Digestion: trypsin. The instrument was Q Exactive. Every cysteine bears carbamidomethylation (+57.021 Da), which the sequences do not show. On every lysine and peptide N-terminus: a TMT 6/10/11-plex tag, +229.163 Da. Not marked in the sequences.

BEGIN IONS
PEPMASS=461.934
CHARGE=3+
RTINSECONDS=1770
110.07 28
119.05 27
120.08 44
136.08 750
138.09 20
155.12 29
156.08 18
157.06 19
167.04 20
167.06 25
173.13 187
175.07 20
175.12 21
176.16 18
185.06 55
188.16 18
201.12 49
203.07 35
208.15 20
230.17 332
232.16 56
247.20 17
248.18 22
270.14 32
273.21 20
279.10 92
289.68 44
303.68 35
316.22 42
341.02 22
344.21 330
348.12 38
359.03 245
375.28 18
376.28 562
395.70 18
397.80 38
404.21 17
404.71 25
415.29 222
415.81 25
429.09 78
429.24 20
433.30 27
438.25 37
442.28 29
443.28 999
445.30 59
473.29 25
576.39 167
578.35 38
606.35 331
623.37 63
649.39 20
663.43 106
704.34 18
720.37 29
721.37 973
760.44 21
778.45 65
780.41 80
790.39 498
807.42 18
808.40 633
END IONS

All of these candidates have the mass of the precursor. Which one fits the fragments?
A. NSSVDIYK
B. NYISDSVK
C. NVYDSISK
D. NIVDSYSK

C, peptide NVYDSISK. Matched ions (b and y): 2 for A, 2 for B, 10 for C and 3 for D.

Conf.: 0.99
Peak identities: imm. Y (136.08) | internal-SI-CO (173.13) | internal-DS-CO (175.07) | internal-DS-H2O (185.06) | internal-SI (201.12) | internal-DS (203.07) | tag ion (230.17) | y2^2+ (232.16) | internal-YD (279.10) | a1 (316.22) | b1 (344.21) | y1 (376.28) | a2 (415.29) | b2 (443.28) | y2-H2O (445.30) | y3 (576.39) | a3 (578.35) | b3 (606.35) | y4 (663.43) | b4-NH3 (704.34) | b4 (721.37) | y5-H2O (760.44) | y5 (778.45) | a5 (780.41) | b5-H2O (790.39) | b5 (808.40)